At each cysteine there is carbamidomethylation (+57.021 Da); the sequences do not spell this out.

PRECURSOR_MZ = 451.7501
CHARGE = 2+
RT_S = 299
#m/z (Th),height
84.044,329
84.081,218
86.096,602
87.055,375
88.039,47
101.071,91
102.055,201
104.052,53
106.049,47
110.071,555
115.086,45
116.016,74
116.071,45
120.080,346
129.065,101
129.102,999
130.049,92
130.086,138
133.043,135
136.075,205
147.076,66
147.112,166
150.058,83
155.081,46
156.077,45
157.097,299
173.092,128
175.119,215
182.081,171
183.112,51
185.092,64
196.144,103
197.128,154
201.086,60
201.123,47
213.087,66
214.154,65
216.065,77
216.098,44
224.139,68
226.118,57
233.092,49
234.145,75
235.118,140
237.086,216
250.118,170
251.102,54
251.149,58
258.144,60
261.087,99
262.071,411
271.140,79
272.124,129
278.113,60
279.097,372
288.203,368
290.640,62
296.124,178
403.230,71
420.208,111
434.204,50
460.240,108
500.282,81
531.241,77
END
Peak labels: 147.112 -> y1; 420.208 -> y4; 129.102 -> y1-H2O; 130.086 -> y1-NH3; 258.144 -> y2-H2O; 531.241 -> y5-NH3; 224.139 -> b2-H2O; 101.071 -> a1; 214.154 -> a2; 84.044 -> imm(E-H2O); 84.081 -> imm(K-NH3); 86.096 -> imm(L/I); 102.055 -> imm(E)
Call: QLLQGSEK
Certainty: tentative, 50%
Precursor neutral mass: 901.486 Da

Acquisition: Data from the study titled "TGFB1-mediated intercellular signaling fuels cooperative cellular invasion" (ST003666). The sample derives from Homo sapiens. Sample conditions: material: conditioned medium; strain: follower subpopulation. Digestion: trypsin. The spectra come from Thermo Orbitrap Fusion Lumos Tribrid, and fragmentation was by HCD.